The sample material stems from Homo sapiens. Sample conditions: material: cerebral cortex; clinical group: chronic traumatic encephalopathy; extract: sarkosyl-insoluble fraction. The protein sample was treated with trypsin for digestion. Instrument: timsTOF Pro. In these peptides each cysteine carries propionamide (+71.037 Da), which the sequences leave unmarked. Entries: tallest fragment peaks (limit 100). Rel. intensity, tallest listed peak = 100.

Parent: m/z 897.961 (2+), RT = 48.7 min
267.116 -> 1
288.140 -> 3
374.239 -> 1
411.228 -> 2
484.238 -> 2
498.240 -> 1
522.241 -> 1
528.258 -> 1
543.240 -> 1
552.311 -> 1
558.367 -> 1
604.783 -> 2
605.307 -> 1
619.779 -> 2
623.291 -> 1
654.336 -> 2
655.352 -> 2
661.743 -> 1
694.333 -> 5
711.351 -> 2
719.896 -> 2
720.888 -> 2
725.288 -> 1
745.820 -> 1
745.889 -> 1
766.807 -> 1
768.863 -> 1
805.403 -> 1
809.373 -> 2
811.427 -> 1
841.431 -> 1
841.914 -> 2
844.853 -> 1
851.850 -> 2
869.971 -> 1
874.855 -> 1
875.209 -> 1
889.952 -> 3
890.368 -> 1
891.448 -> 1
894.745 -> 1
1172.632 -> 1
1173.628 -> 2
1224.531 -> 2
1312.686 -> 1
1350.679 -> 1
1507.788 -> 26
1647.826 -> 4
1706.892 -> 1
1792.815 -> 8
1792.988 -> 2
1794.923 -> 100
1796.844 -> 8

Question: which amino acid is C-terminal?
K, that is, lysine.

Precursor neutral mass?
Evaluating 2 × (m/z − 1.00728) gives 1793.907 Da.

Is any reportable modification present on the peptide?
No reportable modification.

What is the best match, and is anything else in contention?
LCPTHADSLNNLANIK, 99%

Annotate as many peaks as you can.
b(2): 288.140
y(3): 374.239
y(5): 558.367
b(5): 623.291
y(12)^2+: 655.352
b(6): 694.333
b(13)^2+: 711.351
y(14)-NH3^2+: 745.889
b(7): 809.373
y(15)^2+: 841.431
y(11): 1172.632
b(12): 1350.679
y(14): 1507.788
parent: 1794.923

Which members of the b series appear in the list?
b2, b5, b6, b7, b12 and b13.

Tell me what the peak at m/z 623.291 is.
That peak, m/z 623.291, is b(5): the first 5 residues (LCPTH), charge 1+.